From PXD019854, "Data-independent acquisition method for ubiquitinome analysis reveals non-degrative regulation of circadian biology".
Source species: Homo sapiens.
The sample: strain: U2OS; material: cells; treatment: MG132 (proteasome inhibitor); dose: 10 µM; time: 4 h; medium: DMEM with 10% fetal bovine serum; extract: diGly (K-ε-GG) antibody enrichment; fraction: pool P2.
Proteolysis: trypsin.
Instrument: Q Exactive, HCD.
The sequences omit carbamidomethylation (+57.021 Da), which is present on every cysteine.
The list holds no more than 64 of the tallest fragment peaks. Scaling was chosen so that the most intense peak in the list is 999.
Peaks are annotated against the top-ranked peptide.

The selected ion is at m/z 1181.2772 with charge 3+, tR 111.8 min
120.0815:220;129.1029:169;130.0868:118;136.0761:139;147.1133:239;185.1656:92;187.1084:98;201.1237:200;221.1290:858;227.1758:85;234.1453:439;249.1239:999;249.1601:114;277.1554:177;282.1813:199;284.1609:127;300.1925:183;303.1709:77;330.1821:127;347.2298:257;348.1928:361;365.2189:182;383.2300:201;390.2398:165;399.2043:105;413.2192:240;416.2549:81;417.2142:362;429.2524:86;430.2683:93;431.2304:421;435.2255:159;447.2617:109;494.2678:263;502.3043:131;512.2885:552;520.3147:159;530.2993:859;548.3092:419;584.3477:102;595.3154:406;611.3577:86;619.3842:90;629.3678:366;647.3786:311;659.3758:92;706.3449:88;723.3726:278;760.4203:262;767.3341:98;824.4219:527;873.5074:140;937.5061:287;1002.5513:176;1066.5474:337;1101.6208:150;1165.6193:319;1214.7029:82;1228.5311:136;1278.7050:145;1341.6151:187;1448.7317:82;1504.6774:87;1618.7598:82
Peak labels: y1 (147.1133) | y2 (234.1453) | y3 (347.2298) | y4 (494.2678) | y5 (595.3154) | y6 (723.3726) | y7 (824.4219) | y8 (937.5061) | y9 (1066.5474) | y10 (1165.6193) | y11 (1278.7050) | b2 (249.1239) | b3 (348.1928) | b4 (435.2255) | b5 (548.3092) | b6 (647.3786) | y1-H2O (129.1029) | y1-NH3 (130.0868) | y4-CH4SO (430.2683) | y6-CH4SO (659.3758) | y6-NH3 (706.3449) | y7-CH4SO (760.4203) | y8-CH4SO (873.5074) | y9-CH4SO (1002.5513) | y10-CH4SO (1101.6208) | y11-CH4SO (1214.7029) | b3-H2O (330.1821) | b4-H2O (417.2142) | b5-H2O (530.2993) | b6-H2O (629.3678) | a2 (221.1290) | a5 (520.3147) | a6 (619.3842) | int VS (187.1084) | int SL (201.1237) | int LI (227.1758) | int IY-CO (249.1601) | int IY (277.1554) | int VSL-H2O (282.1813) | int VSL (300.1925) | int LIY (390.2398) | int FVSL (447.2617) | immonium F (120.0815) | immonium Y (136.0761)
Proposed peptides: {"TFVSLVPTSAHTGDGM[Oxidation]GSLIYLLVELTQTM[Oxidation]LSK": "confident"}
Mods: oxidation on M16 and oxidation on M30 | Formula: C157H257N37O51S2 | Monoisotopic mass: 3540.8096 Da | Precursor mass error: +0.1 ppm | Matched intensity: 79% | Cleavages seen: 16 of 32 | From protein: Eukaryotic translation initiation factor 5B (EIF5B, O60841) | Species: Homo sapiens | Neutral mass: 3540.810 Da | Stretches of unproven order: T1-F2, P7-L22